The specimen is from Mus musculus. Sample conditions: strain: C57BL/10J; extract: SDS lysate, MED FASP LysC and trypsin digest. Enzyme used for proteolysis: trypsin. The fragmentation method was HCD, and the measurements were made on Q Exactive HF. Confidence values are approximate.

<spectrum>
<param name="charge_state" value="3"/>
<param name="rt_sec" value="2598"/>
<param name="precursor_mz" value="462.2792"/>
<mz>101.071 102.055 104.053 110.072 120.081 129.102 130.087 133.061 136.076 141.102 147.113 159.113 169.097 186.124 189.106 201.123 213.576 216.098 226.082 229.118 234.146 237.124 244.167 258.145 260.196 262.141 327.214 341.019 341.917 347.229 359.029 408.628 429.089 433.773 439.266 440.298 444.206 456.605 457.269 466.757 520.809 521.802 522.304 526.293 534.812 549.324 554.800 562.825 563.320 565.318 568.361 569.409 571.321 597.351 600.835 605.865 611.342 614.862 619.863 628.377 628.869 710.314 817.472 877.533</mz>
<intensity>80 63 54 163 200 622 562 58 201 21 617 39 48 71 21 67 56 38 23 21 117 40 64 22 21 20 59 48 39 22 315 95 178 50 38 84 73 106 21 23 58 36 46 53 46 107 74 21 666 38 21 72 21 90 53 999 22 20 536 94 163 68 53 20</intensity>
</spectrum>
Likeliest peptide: RAVLQAARMAGLK
Match confidence: 0.99
Modified residues: none; Share of listed intensity explained: 48%; Cleavages seen: 8 of 12; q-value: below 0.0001; Protein match: Hypoxia up-regulated protein 1 (Hyou1, Q9JKR6); Protein positions: 186-198; Protein's organism: Mus musculus; Precursor neutral mass: 1383.816 Da; Residues whose order the peaks leave open: A2-V3, A6-R8, M9-A10
Fragment annotation:
- 563.320: b11++
- 129.102: y1-H2O+
- 147.113: y1+
- 130.087: y1-NH3+
- 619.863: b12++
- 456.605: p-NH3+++
- 440.298: b4+
- 101.071: Q immonium
- 554.800: b11-NH3++
- 327.214: b3+
- 104.053: M immonium
- 526.293: b10-NH3++
- 817.472: y8+
- 433.773: b8++
- 534.812: b10++
- 159.113: y3++
- 611.342: b12-NH3++
- 568.361: b5+
- 260.196: y2+
- 614.862: y12++